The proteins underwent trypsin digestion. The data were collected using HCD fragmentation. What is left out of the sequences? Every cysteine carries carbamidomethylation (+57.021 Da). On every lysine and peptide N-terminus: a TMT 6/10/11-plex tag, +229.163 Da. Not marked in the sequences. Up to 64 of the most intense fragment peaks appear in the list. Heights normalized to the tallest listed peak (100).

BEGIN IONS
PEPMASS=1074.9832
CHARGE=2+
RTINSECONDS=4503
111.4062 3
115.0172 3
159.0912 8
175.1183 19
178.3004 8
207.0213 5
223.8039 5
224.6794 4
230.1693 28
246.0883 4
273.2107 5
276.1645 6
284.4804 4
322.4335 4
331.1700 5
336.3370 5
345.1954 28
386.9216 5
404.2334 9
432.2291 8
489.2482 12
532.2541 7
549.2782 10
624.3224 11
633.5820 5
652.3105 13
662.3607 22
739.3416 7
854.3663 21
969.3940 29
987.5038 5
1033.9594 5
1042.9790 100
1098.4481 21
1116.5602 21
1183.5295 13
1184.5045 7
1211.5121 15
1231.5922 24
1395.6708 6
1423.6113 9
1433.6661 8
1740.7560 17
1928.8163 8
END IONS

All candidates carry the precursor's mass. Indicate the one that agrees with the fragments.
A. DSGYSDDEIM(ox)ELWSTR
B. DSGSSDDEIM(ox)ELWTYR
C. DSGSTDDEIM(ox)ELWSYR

A, that is, DSGYSDDEIM(ox)ELWSTR. Tally of matched b and y ions: 13 for A, 4 for B and 4 for C.

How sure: 99%
Fragment ions: 159.0912 imm. W | 175.1183 y1 | 230.1693 intact tag | 276.1645 y2 | 345.1954 b1 | 404.2334 a2 | 432.2291 b2 | 489.2482 b3 | 532.2541 y4-NH3 | 549.2782 y4 | 652.3105 b4 | 662.3607 y5 | 739.3416 b5 | 854.3663 b6 | 969.3940 b7 | 1042.9790 precursor-CH4SO++ | 1098.4481 b8 | 1116.5602 y9-CH4SO | 1183.5295 a9 | 1211.5121 b9 | 1231.5922 y10-CH4SO | 1740.7560 y15-CH4SO